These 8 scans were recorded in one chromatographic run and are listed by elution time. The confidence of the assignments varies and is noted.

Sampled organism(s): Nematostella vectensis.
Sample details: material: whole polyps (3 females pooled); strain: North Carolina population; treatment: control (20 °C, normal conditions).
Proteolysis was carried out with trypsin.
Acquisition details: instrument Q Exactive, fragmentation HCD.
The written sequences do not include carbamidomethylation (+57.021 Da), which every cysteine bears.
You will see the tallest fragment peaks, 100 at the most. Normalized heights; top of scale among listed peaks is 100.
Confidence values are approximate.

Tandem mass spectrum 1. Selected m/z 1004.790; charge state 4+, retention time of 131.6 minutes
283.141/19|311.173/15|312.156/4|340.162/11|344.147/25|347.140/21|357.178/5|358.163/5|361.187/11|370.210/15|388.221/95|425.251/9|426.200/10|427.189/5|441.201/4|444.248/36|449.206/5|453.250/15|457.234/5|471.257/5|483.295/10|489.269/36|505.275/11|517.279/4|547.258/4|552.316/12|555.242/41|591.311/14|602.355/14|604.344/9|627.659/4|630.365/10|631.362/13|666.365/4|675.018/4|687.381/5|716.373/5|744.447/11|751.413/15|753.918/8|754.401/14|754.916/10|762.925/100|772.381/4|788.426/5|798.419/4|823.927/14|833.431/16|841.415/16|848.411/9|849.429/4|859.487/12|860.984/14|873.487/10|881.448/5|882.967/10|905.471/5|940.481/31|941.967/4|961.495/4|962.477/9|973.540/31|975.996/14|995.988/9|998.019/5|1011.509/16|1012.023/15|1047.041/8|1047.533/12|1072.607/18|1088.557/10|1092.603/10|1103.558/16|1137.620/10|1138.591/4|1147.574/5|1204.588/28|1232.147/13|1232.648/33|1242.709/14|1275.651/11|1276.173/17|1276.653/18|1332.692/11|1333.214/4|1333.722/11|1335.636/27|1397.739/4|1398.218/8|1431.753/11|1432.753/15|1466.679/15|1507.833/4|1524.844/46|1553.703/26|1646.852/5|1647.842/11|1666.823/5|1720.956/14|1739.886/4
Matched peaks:
- 388.221: y4
- 489.269: y5
- 602.355: y6
- 859.487: y9
- 973.540: y10
- 1072.607: y11
- 1242.709: y13
- 1524.844: y16
- 762.925: y16^2+
- 1720.956: y18
- 860.984: y18^2+
- 1397.739: y29^2+
- 311.173: b3
- 426.200: b4
- 555.242: b5
- 848.411: b8
- 1332.692: b12
- 1431.753: b13
- 716.373: b13^2+
- 833.431: b15^2+
- 882.967: b16^2+
- 940.481: b17^2+
- 975.996: b18^2+
- 1011.509: b19^2+
- 1047.041: b20^2+
- 370.210: y4-H2O
- 471.257: y5-H2O
- 1507.833: y16-NH3
- 753.918: y16-H2O^2+
- 754.401: y16-NH3^2+
- 1647.842: b15-H2O
- 283.141: internal PGQ
- 312.156: internal PVD
- 340.162: internal PGQG
- 344.147: internal VDE
- 357.178: internal AVDA
- 441.201: internal PVDE
- 449.206: internal YAVD
- 453.250: internal PGQGL
- 552.316: internal PGQGLV
- 1047.533: b20^2+ iso1
- 1432.753: b13 iso1
Proposed sequence: NPVDEPPVNKELVYAVDAAAAEPVPGQGLVNGSLLTPSGK isolated at M+3
Assignment confidence: confident
Chemical formula: C178H286N46O59 | Matched intensity: 56% | Precursor neutral mass: 4015.131 Da (M+3 peak) | Residues the ladder does not order: N1-V3, P6-V8, N9-E11, Y14-A15, A21-E22, P23-V24, P25-Q27, G28-L29, G32-L34, P37-K40

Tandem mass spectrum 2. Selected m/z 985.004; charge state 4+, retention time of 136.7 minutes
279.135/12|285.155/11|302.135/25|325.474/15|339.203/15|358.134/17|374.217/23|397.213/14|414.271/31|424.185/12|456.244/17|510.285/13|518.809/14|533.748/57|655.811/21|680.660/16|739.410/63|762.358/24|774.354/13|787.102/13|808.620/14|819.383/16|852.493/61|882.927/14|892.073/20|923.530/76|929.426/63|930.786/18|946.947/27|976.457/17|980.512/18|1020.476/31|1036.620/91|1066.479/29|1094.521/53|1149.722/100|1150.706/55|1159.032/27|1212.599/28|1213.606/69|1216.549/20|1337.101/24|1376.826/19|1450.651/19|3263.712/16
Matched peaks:
- 414.271: y4
- 739.410: y7
- 852.493: y8
- 923.530: y9
- 1036.620: y10
- 518.809: y10^2+
- 1149.722: y11
- 1376.826: y13
- 929.426: b8
- 1066.479: b9
- 533.748: b9^2+
- 655.811: b11^2+
- 946.947: b16^2+
- 1020.476: b17^2+
- 680.660: b17^3+
- 1337.101: b22^2+
- 358.134: internal DQN
- 424.185: internal EFF
Proposed sequence: NRPSNCTVHPFPDLQEFFEDQNILLALSTHGPIK isolated at M+2
Assignment confidence: probable
Chemical formula: C176H268N48O53S | Matched intensity: 56% | Precursor neutral mass: 3935.987 Da (M+2 peak) | Residues the ladder does not order: N1-V8, P10-F11, P12-E16, F18-Q21, S28-H30, G31-K34

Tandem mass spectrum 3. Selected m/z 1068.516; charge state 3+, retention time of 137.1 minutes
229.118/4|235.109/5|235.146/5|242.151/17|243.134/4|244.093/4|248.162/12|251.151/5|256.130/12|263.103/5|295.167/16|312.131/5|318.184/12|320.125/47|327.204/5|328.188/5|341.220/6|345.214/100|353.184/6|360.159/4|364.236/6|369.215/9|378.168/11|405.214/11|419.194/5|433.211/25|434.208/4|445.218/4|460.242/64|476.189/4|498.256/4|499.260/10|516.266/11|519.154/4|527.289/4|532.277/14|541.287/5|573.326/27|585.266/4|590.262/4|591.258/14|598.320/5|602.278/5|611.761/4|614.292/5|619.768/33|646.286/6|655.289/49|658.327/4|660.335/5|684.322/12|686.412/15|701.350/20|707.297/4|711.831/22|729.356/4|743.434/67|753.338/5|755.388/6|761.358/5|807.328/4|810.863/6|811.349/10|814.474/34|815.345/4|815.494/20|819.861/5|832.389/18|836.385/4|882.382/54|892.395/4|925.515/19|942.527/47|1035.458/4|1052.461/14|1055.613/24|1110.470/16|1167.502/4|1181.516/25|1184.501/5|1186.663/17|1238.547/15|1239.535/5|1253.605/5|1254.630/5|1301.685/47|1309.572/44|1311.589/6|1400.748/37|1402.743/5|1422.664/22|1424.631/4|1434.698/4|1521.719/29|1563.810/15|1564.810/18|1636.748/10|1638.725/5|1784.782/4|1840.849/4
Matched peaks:
- 248.162: y2
- 345.214: y3
- 460.242: y4
- 573.326: y5
- 686.412: y6
- 743.434: y7
- 814.474: y8
- 942.527: y9
- 1055.613: y10
- 1186.663: y11
- 1301.685: y12
- 1400.748: y13
- 1563.810: y14
- 516.266: b5
- 701.350: b7
- 832.389: b8
- 1167.502: b11
- 1238.547: b12
- 1309.572: b13
- 1638.725: b16
- 327.204: y3-H2O
- 328.188: y3-NH3
- 925.515: y9-NH3
- 256.130: b3-H2O
- 369.215: b4-H2O
- 498.256: b5-H2O
- 684.322: b7-NH3
- 1035.458: b10-NH3
- 229.118: internal ID
- 242.151: internal IQ
- 243.134: internal LE
- 244.093: internal EN
- 360.159: internal DMI
- 378.168: internal YVD
- 1564.810: y14 iso1
Proposed sequence: VSSLENAMGYDAANNTYVDMIQAGIIDPTK isolated at M+2
Assignment confidence: confident
Chemical formula: C137H217N35O49S2 | Matched intensity: 53% | Precursor neutral mass: 3202.526 Da (M+2 peak) | Residues the ladder does not order: V1-E5, N6-A7, G9-D11, N14-T16, T29-K30

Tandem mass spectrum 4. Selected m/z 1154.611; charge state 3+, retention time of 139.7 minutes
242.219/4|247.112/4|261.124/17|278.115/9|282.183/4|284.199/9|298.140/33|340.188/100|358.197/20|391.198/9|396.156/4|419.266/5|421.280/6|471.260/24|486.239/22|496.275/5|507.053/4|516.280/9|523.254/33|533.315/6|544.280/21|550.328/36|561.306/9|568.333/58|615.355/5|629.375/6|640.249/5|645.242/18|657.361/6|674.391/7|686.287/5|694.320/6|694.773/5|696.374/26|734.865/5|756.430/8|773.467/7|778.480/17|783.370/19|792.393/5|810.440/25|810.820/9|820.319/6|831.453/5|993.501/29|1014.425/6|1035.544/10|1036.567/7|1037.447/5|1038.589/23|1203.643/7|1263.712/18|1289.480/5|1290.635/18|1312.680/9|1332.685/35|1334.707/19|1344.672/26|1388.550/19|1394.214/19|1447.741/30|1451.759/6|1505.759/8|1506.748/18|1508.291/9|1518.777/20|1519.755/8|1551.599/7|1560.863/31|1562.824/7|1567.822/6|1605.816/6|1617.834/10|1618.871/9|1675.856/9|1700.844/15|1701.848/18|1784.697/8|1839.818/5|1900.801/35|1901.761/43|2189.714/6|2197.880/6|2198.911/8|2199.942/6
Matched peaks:
- 1290.635: y11
- 1700.844: y15
- 1344.672: y25^2+
- 1394.214: y26^2+
- 284.199: b3
- 561.306: b5
- 674.391: b6
- 773.467: b7
- 1035.544: y19-H2O^2+
- 1312.680: y25-CH4SO^2+
- 544.280: b5-NH3
- 657.361: b6-NH3
- 756.430: b7-NH3
- 1701.848: y15 iso1
Proposed sequence: LGLYNLVGEISDVGTTKPIAEPTEM[Oxidation]LWEAGIK isolated at M+1
Assignment confidence: possible
Not ruled out: LGLYNLVGEISDVGTTKPIAEP[Oxidation]TEMLWEAGIK isolated at M+1 [unlikely]
Precursor neutral mass: 3460.811 Da (M+1 peak)

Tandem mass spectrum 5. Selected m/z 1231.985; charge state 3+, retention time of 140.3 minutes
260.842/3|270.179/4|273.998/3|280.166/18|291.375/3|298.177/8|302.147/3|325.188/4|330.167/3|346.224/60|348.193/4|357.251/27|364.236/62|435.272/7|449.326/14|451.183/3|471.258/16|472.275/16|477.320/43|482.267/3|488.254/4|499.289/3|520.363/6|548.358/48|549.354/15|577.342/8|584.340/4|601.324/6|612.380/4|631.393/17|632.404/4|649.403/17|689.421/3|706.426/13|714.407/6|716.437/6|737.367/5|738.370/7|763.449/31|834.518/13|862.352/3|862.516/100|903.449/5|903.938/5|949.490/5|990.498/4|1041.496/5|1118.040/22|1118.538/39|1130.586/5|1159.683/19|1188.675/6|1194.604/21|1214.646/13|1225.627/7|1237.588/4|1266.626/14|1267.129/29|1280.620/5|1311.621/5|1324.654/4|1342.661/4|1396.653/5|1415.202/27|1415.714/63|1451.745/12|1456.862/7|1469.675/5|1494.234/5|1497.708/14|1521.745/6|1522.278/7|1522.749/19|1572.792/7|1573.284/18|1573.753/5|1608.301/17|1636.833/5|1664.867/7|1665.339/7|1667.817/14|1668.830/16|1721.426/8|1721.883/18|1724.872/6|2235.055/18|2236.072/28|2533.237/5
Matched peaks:
- 357.251: y3
- 472.275: y4
- 601.324: y5
- 714.407: y6
- 1194.604: y10
- 1396.653: y12
- 1497.708: y13
- 1667.817: y15
- 2235.055: y20
- 1118.040: y20^2+
- 1266.626: y23^2+
- 1415.202: y26^2+
- 1521.745: y29^2+
- 364.236: b3
- 477.320: b4
- 548.358: b5
- 649.403: b6
- 706.426: b7
- 763.449: b8
- 862.516: b9
- 1159.683: b12
- 1456.862: b15
- 346.224: b3-H2O
- 631.393: b6-H2O
- 1415.714: b28-H2O^2+
- 449.326: a4
- 520.363: a5
- 834.518: a9
- 280.166: internal PSL-H2O
- 298.177: internal PSL
- 1118.538: y20^2+ iso1
- 1267.129: y23^2+ iso1
- 1668.830: y15 iso1
- 2236.072: y20 iso1
Proposed sequence: HILIATGGVPSLPSIPGFEHGITSDGFFELEDLPK isolated at M+3
Assignment confidence: confident
Chemical formula: C171H260N40O51 | Matched intensity: 71% | Precursor neutral mass: 3692.933 Da (M+3 peak) | Residues the ladder does not order: H1-L3, P10-L12, P13-I15, P16-H20, G21-I22, S24-D25, G26-E29, L33-K35

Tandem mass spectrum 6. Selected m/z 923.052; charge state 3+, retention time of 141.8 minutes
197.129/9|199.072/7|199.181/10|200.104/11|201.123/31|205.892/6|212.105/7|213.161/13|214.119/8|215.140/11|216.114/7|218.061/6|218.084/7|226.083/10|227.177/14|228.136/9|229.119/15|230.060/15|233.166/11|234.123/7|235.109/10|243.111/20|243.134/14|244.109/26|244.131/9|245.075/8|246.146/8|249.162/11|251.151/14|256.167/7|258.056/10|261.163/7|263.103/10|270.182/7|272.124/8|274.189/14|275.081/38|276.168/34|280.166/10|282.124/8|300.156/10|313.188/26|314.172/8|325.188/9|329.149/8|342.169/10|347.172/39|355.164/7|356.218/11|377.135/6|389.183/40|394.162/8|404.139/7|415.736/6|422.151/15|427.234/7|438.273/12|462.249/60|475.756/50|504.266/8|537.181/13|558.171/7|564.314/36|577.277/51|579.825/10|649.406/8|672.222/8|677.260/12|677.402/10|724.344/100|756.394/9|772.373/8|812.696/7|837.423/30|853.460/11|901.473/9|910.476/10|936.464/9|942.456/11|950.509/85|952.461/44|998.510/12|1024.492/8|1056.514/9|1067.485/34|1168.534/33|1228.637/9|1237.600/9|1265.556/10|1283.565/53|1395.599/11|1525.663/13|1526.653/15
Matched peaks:
- 276.168: y2
- 462.249: y3
- 577.277: y4
- 724.344: y5
- 837.423: y6
- 952.461: y7
- 1067.485: y8
- 1168.534: y9
- 1283.565: y10
- 1525.663: y12
- 275.081: b2
- 422.151: b3
- 537.181: b4
- 1265.556: y10-H2O
- 258.056: b2-NH3
- 404.139: b3-H2O
- 394.162: a3
Proposed sequence: CNFDTSLCGWNQDTDDIFDWTR isolated at M+1
Assignment confidence: probable
Chemical formula: C118H164N32O42S2 | Matched intensity: 36% | Precursor neutral mass: 2766.134 Da (M+1 peak) | Residues the ladder does not order: C1-N2, T5-W10, N11-Q12, T21-R22

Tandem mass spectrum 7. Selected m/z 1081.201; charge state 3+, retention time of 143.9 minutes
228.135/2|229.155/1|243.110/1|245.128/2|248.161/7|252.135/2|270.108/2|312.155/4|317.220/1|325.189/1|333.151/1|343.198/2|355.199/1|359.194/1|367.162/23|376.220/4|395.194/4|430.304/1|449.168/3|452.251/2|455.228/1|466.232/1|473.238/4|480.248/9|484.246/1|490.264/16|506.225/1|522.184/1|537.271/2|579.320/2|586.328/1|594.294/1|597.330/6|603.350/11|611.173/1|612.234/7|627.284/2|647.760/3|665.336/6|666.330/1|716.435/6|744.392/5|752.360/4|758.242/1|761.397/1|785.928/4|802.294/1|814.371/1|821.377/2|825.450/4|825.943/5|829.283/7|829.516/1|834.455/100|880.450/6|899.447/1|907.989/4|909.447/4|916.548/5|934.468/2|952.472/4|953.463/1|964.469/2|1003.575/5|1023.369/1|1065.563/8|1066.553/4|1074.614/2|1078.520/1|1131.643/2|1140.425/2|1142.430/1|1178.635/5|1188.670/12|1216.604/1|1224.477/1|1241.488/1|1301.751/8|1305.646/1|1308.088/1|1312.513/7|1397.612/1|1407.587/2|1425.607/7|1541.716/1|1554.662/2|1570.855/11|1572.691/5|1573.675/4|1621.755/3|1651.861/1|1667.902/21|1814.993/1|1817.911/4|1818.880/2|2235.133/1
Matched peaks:
- 248.161: y2
- 376.220: y3
- 490.264: y4
- 603.350: y5
- 716.435: y6
- 829.516: y7
- 916.548: y8
- 1003.575: y9
- 1074.614: y10
- 1131.643: y11
- 1188.670: y12
- 1301.751: y13
- 1570.855: y16
- 785.928: y16^2+
- 1667.902: y17
- 834.455: y17^2+
- 1814.993: y18
- 907.989: y18^2+
- 449.168: b4
- 612.234: b5
- 829.283: b7
- 1140.425: b10
- 1241.488: b11
- 1312.513: b12
- 1425.607: b13
- 1572.691: b14
- 359.194: y3-NH3
- 473.238: y4-NH3
- 586.328: y5-NH3
- 825.450: y17-H2O^2+
- 825.943: y17-NH3^2+
- 1023.369: b9-H2O
- 1407.587: b13-H2O
- 1554.662: b14-H2O
- 1397.612: a13
- 228.135: internal IN
- 243.110: internal NQ
- 245.128: internal FP
- 252.135: internal PPG
- 270.108: internal PGD
- 312.155: internal PDV
- 367.162: internal PPGD
- 480.248: internal PPGDI
- 484.246: internal PDVTA
- 537.271: internal PPGDIG
- 597.330: internal PDVTAL
Proposed sequence: AFDDYGCPDVTALFPPGDIGGASSLIINQTK isolated at M+2
Assignment confidence: confident
Chemical formula: C144H219N35O48S | Matched intensity: 75% | Precursor neutral mass: 3240.581 Da (M+2 peak) | Residues the ladder does not order: A1-D4, G6-C7, P8-V10, P16-D18, T30-K31

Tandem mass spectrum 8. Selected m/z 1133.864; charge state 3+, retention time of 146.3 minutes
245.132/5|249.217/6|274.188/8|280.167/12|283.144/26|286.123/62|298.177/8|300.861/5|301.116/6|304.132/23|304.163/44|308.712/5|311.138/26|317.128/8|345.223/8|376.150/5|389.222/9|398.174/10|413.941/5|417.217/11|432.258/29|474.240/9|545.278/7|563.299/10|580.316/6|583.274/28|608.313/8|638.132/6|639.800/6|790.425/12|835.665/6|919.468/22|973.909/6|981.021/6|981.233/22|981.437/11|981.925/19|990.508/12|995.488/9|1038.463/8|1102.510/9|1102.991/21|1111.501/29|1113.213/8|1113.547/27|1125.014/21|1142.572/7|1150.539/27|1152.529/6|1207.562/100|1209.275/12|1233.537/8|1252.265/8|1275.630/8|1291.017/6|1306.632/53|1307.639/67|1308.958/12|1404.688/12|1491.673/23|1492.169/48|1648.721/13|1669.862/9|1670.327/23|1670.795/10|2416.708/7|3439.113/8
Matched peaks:
- 274.188: y2
- 345.223: y3
- 432.258: y4
- 563.299: y5
- 790.425: y7
- 919.468: y8
- 990.508: y9
- 1150.539: y10
- 1207.562: y11
- 1306.632: y12
- 1491.673: y27^2+
- 304.132: b3
- 417.217: b4
- 474.240: b5
- 545.278: b6
- 1648.721: b15
- 1125.014: b21^2+
- 286.123: b3-H2O
- 1038.463: b19-NH3^2+
- 389.222: a4
- 245.132: internal MI
- 317.128: internal VGC
- 1307.639: y12 iso1
- 1492.169: y27^2+ iso1
Proposed sequence: ATMIGAQEMDEDREATETLVGCAENLMSAVR isolated at M+1
Assignment confidence: confident
Chemical formula: C136H228N40O53S4 | Matched intensity: 53% | Precursor neutral mass: 3398.570 Da (M+1 peak) | Residues the ladder does not order: A1-M3, Q7-A15, T16-L19, N25-L26, V30-R31